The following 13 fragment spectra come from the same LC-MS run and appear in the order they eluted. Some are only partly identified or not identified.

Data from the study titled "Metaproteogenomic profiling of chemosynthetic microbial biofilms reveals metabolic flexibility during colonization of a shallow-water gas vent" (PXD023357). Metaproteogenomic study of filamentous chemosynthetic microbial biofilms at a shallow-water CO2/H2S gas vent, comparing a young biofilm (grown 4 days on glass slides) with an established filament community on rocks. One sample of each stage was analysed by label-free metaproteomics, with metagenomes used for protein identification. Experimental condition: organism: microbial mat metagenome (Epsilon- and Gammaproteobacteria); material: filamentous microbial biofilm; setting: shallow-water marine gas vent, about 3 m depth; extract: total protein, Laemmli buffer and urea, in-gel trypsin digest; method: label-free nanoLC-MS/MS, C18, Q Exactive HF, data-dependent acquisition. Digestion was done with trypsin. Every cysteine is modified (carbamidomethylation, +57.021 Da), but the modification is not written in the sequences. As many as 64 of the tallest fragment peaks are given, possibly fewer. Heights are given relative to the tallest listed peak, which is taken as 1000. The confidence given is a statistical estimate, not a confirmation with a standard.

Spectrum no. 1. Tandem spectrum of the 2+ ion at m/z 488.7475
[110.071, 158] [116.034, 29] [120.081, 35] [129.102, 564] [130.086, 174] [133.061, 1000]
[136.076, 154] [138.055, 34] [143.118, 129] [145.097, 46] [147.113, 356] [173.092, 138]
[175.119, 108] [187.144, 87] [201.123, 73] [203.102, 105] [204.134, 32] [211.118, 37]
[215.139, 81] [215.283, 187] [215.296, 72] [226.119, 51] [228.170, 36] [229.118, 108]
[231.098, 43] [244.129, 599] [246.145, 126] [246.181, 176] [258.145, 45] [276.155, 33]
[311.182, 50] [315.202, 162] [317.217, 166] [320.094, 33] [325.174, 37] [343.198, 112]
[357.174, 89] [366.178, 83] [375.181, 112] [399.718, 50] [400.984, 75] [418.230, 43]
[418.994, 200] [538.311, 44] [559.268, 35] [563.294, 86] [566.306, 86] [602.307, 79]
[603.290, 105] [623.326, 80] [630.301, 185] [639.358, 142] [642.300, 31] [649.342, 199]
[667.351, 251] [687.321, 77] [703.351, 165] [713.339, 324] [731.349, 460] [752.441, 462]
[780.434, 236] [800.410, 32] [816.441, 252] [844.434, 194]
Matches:
1) AM(+15.99)RPSATLN [very strong]
Calculated monoisotopic mass: 975.4808 Da; Measured neutral mass: 975.480 Da
Marked peaks: 133.061: y1; 731.349: b7; 713.339: b7-H2O; 816.441: a8; 667.351: b7-CH4SO; 780.434: b8-CH4SO; 844.434: b8; 630.301: b6; 703.351: a7; 246.145: y2; 375.181: b3; 229.118: y2-NH3; 357.174: b3-H2O; 566.306: b6-CH4SO; 366.178: b7^2+; 602.307: a6; 311.182: b3-CH4SO; 418.230: y4; 559.268: b5; 116.034: y1-NH3

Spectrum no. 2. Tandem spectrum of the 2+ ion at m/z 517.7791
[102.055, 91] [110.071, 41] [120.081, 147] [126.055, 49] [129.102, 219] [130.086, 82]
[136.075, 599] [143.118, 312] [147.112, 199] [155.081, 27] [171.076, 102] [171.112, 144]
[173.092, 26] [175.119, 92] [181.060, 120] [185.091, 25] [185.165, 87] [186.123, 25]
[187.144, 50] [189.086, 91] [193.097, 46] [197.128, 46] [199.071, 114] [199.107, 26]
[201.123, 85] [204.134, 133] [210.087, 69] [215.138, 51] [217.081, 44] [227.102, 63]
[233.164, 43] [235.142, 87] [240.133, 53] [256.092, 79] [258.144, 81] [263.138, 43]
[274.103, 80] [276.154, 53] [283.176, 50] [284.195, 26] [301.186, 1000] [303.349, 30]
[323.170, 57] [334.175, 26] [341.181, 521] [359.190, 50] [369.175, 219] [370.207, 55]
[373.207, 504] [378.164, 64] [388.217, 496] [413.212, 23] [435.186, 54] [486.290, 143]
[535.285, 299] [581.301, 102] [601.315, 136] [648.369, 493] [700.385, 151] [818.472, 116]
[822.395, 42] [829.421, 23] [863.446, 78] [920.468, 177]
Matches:
1) ESGILFSPGK [very strong]
Calculated monoisotopic mass: 1033.5444 Da; Measured neutral mass: 1033.544 Da
Marked peaks: 301.186: y3; 388.217: y4; 648.369: y6; 143.118: internal GI-CO; 535.285: y5; 129.102: y1-H2O; 369.175: b4-H2O; 147.112: y1; 120.081: imm. F; 171.112: internal GI; 204.134: y2; 818.472: y8; 199.071: b2-H2O; 189.086: a2; 102.055: a1; 130.086: y1-NH3; 258.144: internal SGI; 274.103: b3; 256.092: b3-H2O; 370.207: y4-H2O; 240.133: internal SGI-H2O; 283.176: y3-H2O; 217.081: b2; 155.081: internal PG; 284.195: internal GIL; 186.123: y2-H2O; 185.091: internal SP

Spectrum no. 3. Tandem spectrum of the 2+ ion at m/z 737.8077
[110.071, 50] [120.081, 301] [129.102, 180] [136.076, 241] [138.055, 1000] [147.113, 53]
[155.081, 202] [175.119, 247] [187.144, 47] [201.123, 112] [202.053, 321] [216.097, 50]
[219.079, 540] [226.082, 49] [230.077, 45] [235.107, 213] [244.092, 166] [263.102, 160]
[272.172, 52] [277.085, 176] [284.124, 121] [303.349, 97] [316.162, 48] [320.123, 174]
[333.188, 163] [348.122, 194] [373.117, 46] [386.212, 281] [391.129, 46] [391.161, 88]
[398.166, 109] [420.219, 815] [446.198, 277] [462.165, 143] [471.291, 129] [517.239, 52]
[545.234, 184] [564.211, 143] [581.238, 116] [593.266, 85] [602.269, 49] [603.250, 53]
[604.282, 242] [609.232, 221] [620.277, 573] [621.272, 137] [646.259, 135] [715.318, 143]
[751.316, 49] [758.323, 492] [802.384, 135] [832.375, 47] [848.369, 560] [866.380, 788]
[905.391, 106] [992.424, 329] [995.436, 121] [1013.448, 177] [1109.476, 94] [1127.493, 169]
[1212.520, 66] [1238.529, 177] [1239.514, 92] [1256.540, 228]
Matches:
1) AM(+15.99)ENFPMW(+31.99)SGTR [weak]
2) AM(+15.99)ENFPM(+31.99)WSGTR [weak]
Localization is not certain.
Measured neutral mass: 1473.601 Da
Marked peaks (first sequence): 420.219: y4; 866.380: y7; 620.277: y5-H2O; 848.369: y7-H2O; 219.079: b2; 120.081: imm. F; 175.119: y1; 1256.540: y10; 609.232: b5; 155.081: b2-CH4SO; 348.122: b3; 545.234: b5-CH4SO; 1238.529: y10-H2O; 1013.448: y8; 277.085: internal M(+15.99)E; 320.123: a3; 1127.493: y9; 244.092: internal EN; 333.188: y3; 462.165: b4; 995.436: y8-H2O; 284.124: b3-CH4SO; 581.238: a5; 398.166: b4-CH4SO; 1109.476: y9-H2O; 1239.514: y10-NH3; 391.161: internal ENF; 216.097: internal EN-CO; 751.316: y6-H2O; 226.082: internal EN-H2O; 316.162: y3-NH3; 391.129: internal M(+15.99)EN; 373.117: internal M(+15.99)EN-H2O

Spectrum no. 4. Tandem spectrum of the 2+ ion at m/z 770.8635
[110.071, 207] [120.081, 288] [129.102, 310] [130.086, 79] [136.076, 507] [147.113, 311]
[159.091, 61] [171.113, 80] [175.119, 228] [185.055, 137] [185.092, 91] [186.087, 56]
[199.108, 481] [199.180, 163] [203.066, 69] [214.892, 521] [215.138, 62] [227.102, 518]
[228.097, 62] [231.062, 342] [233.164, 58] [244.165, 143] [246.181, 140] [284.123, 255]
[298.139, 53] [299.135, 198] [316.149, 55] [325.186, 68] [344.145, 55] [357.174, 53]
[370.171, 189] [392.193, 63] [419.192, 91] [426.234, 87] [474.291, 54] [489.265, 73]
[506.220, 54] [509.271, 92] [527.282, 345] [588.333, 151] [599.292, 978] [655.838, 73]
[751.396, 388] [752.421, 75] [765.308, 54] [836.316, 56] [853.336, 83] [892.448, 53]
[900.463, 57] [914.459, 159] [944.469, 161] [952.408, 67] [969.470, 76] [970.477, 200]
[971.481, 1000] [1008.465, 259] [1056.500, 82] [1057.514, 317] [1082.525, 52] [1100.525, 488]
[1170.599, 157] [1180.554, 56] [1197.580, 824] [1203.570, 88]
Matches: none found
Measured neutral mass: 1539.712 Da

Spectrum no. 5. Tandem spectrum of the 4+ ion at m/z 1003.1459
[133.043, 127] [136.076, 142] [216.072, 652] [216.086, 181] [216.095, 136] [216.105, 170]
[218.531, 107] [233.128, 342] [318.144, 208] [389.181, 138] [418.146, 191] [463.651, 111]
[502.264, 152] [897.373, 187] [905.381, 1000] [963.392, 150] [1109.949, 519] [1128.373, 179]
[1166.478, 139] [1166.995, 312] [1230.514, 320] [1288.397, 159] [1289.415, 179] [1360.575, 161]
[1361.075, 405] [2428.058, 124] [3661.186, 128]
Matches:
1) CIGCAGCM(+15.99)MACPYGAIYMDPESNTADKCTYCAHR with an M+2 precursor [weak]
2) CIGCAGCMM(+15.99)ACPYGAIYMDPESNTADKCTYCAHR with an M+2 precursor [very weak]
Localization is not certain.
Measured neutral mass: 4008.554 Da (M+2 peak)
Marked peaks (first sequence): 905.381: y15^2+; 1109.949: y18^2+; 1361.075: y23^2+ isotope; 1230.514: y21^2+; 318.144: internal PYG; 1128.373: b10; 1360.575: y23^2+; 1288.397: b11; 502.264: internal PYGAI; 136.076: imm. Y; 1166.478: y19^2+; 389.181: internal PYGA; 216.095: internal NT; 133.043: a1

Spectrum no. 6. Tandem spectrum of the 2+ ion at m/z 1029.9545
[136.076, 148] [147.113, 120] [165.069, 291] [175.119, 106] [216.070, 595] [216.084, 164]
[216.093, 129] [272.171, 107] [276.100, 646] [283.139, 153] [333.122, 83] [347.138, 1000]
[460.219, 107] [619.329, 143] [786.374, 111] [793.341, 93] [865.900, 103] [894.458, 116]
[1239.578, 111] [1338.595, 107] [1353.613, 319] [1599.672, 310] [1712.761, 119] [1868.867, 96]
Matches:
1) M(+15.99)QAIDMNS(+27.99)TEFQTELEK [weak]
2) M(+15.99)QAIDMNST(+27.99)EFQTELEK [weak]
Localization is not certain.
Measured neutral mass: 2057.894 Da
Marked peaks (first sequence): 347.138: b3; 276.100: b2; 1353.613: y11; 1599.672: y13; 283.139: b3-CH4SO; 619.329: y5; 147.113: y1; 1712.761: y14; 894.458: y7; 1239.578: y10; 460.219: b4

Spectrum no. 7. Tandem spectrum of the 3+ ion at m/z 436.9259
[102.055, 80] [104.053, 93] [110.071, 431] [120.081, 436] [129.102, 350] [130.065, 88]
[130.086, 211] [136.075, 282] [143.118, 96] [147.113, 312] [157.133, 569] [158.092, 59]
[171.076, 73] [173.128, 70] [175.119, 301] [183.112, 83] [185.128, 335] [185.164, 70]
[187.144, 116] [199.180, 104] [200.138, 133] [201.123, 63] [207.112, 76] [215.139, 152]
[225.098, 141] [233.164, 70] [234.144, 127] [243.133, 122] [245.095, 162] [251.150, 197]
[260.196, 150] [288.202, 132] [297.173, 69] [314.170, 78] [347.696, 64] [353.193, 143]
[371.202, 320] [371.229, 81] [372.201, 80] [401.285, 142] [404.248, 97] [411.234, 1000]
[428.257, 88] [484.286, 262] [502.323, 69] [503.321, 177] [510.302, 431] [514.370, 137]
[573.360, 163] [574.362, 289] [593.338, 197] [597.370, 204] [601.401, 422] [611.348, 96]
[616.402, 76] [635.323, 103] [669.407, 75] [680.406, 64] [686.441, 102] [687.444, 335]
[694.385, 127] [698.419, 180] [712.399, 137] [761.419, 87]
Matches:
1) (+26.02)-RLDVTTLLHSK [moderate]
Measured neutral mass: 1307.756 Da
Marked peaks: 411.234: b3; 510.302: b4; 110.071: imm. H; 129.102: y1-H2O; 371.202: y3; 147.113: y1; 484.286: y4; 130.086: y1-NH3; 597.370: y5; 593.338: b5-H2O; 698.419: y6; 353.193: y3-H2O; 712.399: b6; 694.385: b6-H2O; 234.144: y2; 611.348: b5; 297.173: b5-H2O^2+; 347.696: b6-H2O^2+; 680.406: y6-H2O

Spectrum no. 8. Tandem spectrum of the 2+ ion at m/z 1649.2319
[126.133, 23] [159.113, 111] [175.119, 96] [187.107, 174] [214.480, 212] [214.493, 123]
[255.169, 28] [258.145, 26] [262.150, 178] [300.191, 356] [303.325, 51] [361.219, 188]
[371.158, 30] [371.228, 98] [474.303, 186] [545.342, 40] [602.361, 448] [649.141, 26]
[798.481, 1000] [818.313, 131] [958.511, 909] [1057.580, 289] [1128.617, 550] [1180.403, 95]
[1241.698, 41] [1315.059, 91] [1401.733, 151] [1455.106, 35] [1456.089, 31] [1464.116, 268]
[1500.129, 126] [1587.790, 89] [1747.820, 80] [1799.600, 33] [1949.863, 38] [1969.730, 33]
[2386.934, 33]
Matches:
1) SVIAPSN(+0.98)GTGSTDCSDCGECIAVCPVGALVSR [strong]
Calculated monoisotopic mass: 3296.4418 Da; Measured neutral mass: 3296.449 Da
Marked peaks: 798.481: y8; 958.511: y9; 1128.617: y11; 602.361: y6; 300.191: b3; 1057.580: y10; 1464.116: y28^2+; 361.219: y3; 474.303: y4; 262.150: y2; 187.107: b2; 1401.733: y13; 159.113: a2; 371.228: b4; 175.119: y1; 1587.790: y15; 1747.820: y16; 1241.698: y12; 545.342: y5; 1455.106: y28-H2O^2+; 371.158: internal APSN(+0.98)

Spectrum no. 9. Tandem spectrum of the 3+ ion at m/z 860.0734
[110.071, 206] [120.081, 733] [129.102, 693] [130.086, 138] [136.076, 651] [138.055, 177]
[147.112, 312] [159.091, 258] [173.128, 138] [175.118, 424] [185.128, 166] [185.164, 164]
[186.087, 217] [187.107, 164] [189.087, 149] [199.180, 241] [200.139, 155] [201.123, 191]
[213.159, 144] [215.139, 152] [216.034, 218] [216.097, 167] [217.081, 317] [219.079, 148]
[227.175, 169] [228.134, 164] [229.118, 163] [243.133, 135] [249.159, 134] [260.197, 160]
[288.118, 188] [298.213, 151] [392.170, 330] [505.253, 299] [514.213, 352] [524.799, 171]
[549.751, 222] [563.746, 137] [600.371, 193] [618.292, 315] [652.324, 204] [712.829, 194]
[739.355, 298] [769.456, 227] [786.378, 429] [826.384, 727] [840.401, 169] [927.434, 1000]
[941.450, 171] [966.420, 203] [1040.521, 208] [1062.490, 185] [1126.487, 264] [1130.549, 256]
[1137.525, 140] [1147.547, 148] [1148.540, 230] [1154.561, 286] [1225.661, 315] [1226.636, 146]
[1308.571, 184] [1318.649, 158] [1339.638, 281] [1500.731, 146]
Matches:
1) MKSE(+14.02)QFM(+15.99)DVINANLTSSFIGCR [weak]
2) MK(+14.02)SEQFM(+15.99)DVINANLTSSFIGCR [very weak]
3) MKSEQFM(+15.99)D(+14.02)VINANLTSSFIGCR [very weak]
Localization is not certain.
Measured neutral mass: 2577.198 Da
Marked peaks (first sequence): 927.434: y8; 120.081: imm. F; 826.384: y7; 175.118: y1; 514.213: b8^2+; 392.170: y3; 618.292: b5; 505.253: y4; 739.355: y6; 1154.561: y10; 1339.638: y12; 1126.487: b9; 1040.521: y9; 652.324: y5; 712.829: b12^2+; 1062.490: b9-CH4SO; 1137.525: y10-NH3; 563.746: b9^2+

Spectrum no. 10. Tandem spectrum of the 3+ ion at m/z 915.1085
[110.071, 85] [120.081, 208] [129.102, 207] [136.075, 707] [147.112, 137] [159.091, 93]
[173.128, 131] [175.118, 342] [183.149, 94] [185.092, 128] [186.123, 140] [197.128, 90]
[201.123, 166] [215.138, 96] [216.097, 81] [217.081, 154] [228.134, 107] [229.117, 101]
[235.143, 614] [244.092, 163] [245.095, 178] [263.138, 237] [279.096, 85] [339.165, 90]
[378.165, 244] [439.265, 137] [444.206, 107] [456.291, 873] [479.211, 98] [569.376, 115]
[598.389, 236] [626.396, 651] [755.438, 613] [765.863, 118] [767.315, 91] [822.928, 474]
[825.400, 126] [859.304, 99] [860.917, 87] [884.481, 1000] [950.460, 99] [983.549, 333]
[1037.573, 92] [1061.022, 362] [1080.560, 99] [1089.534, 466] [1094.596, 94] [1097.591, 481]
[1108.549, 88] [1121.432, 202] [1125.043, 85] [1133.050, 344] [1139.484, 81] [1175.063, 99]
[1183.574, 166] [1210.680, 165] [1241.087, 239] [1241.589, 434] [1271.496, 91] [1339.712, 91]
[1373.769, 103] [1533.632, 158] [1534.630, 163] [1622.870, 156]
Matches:
1) VYDTSGPYTDPTVEINVDEGIPAIR, carrying a sodium ion in place of a proton (+21.982 Da) at an undetermined site [weak]
Measured neutral mass: 2742.304 Da
Marked peaks: 456.291: y4; 136.075: imm. Y; 626.396: y6; 235.143: a2; 755.438: y7; 1089.534: y20^2+; 1241.589: y23^2+ isotope; 1061.022: y19^2+; 1133.050: y21^2+; 175.118: y1; 378.165: b3; 1241.087: y23^2+; 263.138: b2; 1121.432: b10; 1183.574: y22^2+; 201.123: internal TV; 1622.870: y15; 217.081: internal DT; 439.265: y4-NH3; 173.128: internal TV-CO; 569.376: y5; 228.134: internal IN; 229.117: internal VE; 1175.063: y22-NH3^2+; 479.211: b4; 279.096: internal YD

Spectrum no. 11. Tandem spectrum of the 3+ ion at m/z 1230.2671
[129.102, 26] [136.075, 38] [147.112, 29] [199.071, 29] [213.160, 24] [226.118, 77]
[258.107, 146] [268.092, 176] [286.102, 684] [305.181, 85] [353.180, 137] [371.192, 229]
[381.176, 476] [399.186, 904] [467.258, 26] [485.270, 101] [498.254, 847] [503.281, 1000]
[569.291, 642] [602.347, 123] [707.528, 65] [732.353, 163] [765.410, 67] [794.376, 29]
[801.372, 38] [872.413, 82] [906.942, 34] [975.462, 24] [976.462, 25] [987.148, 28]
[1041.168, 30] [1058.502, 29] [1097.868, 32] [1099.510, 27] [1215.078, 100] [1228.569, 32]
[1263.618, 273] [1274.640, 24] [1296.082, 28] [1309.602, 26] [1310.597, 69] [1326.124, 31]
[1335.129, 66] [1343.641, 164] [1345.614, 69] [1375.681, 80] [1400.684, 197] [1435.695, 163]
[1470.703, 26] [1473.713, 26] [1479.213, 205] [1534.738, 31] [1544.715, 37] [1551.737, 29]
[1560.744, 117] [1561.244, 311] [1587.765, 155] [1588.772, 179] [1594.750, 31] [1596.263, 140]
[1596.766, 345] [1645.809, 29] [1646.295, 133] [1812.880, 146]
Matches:
1) (+26.02)-DGSIVAYSAICPHQLTHPQPDTSFFQYVPTGTK [strong]
Calculated monoisotopic mass: 3687.7668 Da; Measured neutral mass: 3687.779 Da
Marked peaks: 503.281: y5; 399.186: b4; 498.254: b5; 286.102: b3; 569.291: b6; 381.176: b4-H2O; 1596.766: y28^2+ isotope; 1561.244: y27^2+ isotope; 1263.618: y22^2+; 371.192: a4; 1479.213: y26^2+; 1588.772: y14 isotope; 268.092: b3-H2O; 1343.641: y23^2+; 1435.695: y25^2+; 732.353: b7; 1587.765: y14; 1812.880: y16; 258.107: a3; 1596.263: y28^2+; 602.347: y6; 1560.744: y27^2+; 485.270: y5-H2O; 305.181: y3; 872.413: b9-H2O; 1375.681: y12; 226.118: internal PQ; 765.410: y7; 1335.129: y23-NH3^2+; 801.372: b8-H2O; 136.075: imm. Y; 906.942: y16^2+; 1551.737: y27-H2O^2+; 199.071: b2; 147.112: y1; 1645.809: y29^2+; 1470.703: y26-NH3^2+; 129.102: y1-H2O; 975.462: y17^2+; 213.160: internal IV; 1274.640: y11

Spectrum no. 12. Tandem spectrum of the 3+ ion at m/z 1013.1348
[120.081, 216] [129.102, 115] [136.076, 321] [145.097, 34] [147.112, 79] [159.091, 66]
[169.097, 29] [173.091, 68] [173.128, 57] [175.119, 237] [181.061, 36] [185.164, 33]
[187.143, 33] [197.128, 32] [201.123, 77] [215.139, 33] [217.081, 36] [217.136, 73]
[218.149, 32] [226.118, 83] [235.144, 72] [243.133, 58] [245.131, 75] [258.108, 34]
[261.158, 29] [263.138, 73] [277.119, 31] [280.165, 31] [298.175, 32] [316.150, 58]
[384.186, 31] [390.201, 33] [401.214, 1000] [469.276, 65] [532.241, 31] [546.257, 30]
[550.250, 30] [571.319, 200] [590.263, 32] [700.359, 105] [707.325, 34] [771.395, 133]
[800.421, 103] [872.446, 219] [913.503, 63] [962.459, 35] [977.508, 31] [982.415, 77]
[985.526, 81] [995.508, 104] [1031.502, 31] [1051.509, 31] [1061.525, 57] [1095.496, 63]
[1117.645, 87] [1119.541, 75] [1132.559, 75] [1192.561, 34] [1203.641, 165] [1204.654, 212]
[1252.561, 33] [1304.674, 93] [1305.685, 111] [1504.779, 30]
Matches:
1) TAYDVTMEALEIGGFSSMM(+15.99)ITAEGIPER with an M+2 precursor [strong]
Calculated monoisotopic mass: 3034.3974 Da; Measured neutral mass: 3036.383 Da (M+2 peak)
Marked peaks: 401.214: y3; 136.076: imm. Y; 175.119: y1; 872.446: y8; 120.081: imm. F; 571.319: y5; 771.395: y7; 700.359: y6; 985.526: y9; 982.415: b9; 201.123: internal VT; 1132.559: y10; 173.091: b2; 1095.496: b10; 243.133: internal LE; 316.150: internal DVT; 173.128: internal VT-CO; 145.097: a2; 258.108: internal AEG; 187.143: internal IT-CO; 215.139: internal IT; 197.128: internal IT-H2O; 532.241: b5-H2O; 384.186: y3-NH3; 550.250: b5

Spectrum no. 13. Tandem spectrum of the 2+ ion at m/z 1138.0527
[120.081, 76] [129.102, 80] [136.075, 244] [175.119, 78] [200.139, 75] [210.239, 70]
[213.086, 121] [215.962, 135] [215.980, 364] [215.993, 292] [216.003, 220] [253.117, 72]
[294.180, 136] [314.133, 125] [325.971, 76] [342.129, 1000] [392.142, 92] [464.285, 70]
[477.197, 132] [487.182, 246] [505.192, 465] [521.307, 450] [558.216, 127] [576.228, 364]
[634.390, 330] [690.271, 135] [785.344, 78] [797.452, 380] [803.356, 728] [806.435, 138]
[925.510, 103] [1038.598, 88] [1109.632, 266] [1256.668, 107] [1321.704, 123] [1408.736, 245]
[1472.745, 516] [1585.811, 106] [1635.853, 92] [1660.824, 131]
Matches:
1) (+26.02)-EGEYANLSEM(+15.99)ALQYLGGIFK [strong]
Calculated monoisotopic mass: 2274.0878 Da; Measured neutral mass: 2274.091 Da
Marked peaks: 342.129: b3; 803.356: b7; 1472.745: y13; 505.192: b4; 521.307: y5; 797.452: y7; 576.228: b5; 634.390: y6; 1109.632: y10; 487.182: b4-H2O; 1408.736: y13-CH4SO; 136.075: imm. Y; 294.180: y2; 690.271: b6; 477.197: a4; 558.216: b5-H2O; 314.133: a3; 1321.704: y12-CH4SO; 213.086: b2; 1256.668: y11; 1585.811: y14; 925.510: y8; 1038.598: y9; 129.102: y1-H2O; 785.344: b7-H2O; 120.081: imm. F; 464.285: y4